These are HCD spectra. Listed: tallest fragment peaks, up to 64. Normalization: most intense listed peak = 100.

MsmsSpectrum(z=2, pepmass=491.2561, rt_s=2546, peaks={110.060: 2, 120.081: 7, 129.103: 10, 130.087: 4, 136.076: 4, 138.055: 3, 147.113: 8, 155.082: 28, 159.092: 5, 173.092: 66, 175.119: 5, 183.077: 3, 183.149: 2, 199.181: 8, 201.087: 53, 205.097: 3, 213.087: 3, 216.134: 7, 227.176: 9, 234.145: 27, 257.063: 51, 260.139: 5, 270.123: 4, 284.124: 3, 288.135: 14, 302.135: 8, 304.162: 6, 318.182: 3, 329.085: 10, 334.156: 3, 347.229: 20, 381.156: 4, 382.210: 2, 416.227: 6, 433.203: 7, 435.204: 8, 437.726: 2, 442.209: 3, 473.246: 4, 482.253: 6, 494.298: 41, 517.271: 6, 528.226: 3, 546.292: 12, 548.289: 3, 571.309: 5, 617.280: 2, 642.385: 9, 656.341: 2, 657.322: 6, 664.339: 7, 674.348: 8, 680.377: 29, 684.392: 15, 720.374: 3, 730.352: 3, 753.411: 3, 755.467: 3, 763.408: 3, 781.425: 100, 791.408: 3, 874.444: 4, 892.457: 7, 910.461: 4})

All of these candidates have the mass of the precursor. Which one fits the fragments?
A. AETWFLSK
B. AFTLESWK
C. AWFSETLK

Answer A: AETWFLSK. Matched b and y fragment ions: 9 for A, 4 for B and 2 for C.

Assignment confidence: secure, 99%
Marked peaks: {"y6": 781.425, "a2": 173.092, "b2": 201.087, "y4": 494.298, "y5": 680.377, "y2": 234.145, "y3": 347.229, "int TW": 288.135, "y1-H2O": 129.103, "int TWF": 435.204, "y1": 147.113, "b3": 302.135, "y2-H2O": 216.134, "y7-H2O": 892.457, "imm. F": 120.081, "precursor-H2O²⁺": 482.253, "int TW-CO": 260.139, "imm. W": 159.092, "y1-NH3": 130.087, "int TW-H2O": 270.123, "y7": 910.461, "y6-H2O": 763.408, "b2-H2O": 183.077, "int TWFL": 548.289, "b3-H2O": 284.124, "int WF": 334.156, "b6-H2O": 730.352, "y6-H2O²⁺": 382.210}